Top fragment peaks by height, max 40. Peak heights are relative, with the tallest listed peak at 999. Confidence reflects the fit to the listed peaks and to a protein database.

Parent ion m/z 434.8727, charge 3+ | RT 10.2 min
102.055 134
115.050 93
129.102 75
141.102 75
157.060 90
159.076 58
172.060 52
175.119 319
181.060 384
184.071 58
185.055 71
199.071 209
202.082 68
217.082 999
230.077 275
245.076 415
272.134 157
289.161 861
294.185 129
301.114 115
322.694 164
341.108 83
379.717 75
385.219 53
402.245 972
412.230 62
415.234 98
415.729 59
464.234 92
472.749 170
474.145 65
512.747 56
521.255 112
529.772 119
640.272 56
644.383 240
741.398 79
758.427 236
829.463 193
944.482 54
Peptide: DENDANK[GG]LNR
Estimated confidence: secure, 99%
Modifications: a diglycine remnant of ubiquitin on K7
Elemental formula: C50H83N19O22
Order not fixed by the main ion series: D1-E2
Ions assigned:
- immonium E, 102.055
- y1+, 175.119
- int ND-CO, 202.082
- a2+, 217.082
- int ND, 230.077
- b2+, 245.076
- y2-NH3+, 272.134
- y2+, 289.161
- int NDA, 301.114
- y4++, 322.694
- b3-H2O+, 341.108
- y5++, 379.717
- y3-NH3+, 385.219
- y3+, 402.245
- y6++, 415.234
- y7-NH3++, 464.234
- y7++, 472.749
- b4+, 474.145
- y8-NH3++, 521.255
- y8++, 529.772
- y4+, 644.383
- y5-NH3+, 741.398
- y5+, 758.427
- y6+, 829.463
- y7+, 944.482

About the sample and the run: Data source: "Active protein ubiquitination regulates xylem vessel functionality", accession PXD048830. The sample was taken from Arabidopsis thaliana. Experimental condition: material: seedling; treatment: dexamethasone (DEX); dose: 10 uM; time: 6 h; medium: Murashige and Skoog medium; extract: ubiquitin remnant (K-ε-GG) peptide immunoprecipitation. Proteins were subjected to digestion with trypsin. Instrument and fragmentation method: Q Exactive Plus, HCD.